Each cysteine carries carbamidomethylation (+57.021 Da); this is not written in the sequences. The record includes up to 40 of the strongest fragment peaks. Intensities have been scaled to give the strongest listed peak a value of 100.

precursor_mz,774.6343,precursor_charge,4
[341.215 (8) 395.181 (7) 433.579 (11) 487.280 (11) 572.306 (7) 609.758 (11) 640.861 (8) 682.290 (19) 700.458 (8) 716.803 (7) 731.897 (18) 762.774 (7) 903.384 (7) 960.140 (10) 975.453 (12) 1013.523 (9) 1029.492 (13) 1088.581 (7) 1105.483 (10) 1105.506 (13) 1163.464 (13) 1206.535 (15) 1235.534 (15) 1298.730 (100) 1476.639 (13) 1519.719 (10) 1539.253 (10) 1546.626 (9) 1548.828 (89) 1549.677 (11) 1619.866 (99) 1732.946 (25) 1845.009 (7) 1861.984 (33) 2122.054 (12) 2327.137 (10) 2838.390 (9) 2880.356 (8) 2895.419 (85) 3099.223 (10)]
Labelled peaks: 433.579 -> y11+++ | 487.280 -> y8++ | 640.861 -> y11-H2O++ | 682.290 -> b12++ | 1088.581 -> y9 | 1105.506 -> b10 | 1298.730 -> y11 | 1476.639 -> b13 | 1548.828 -> y13 | 1619.866 -> y14 | 1732.946 -> y15 | 1861.984 -> y16 | 2122.054 -> y18 | 2838.390 -> y24 | 2895.419 -> y25
Call: SLGSTQRDEMEELASYPLDHHLIQLGR, fairly high
Mass error: -2.0 ppm; Share of listed intensity explained: 68%; Precursor neutral mass: 3094.508 Da; Residues whose order the peaks leave open: S1-L2, S4-E9, S15-Y16, P17-L18, H20-R27

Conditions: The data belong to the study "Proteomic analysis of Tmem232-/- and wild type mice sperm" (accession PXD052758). Sample origin: Mus musculus. Sample details: material: sperm from caudal epididymis; time: 8 weeks old; multiplexed genotypes: Tmem232 knockout and wild type. The enzyme used for digestion was trypsin. The spectra were recorded on timsTOF Pro. Peaks come from MaxQuant's processed lists, in which most multiply charged fragments are given as 1+.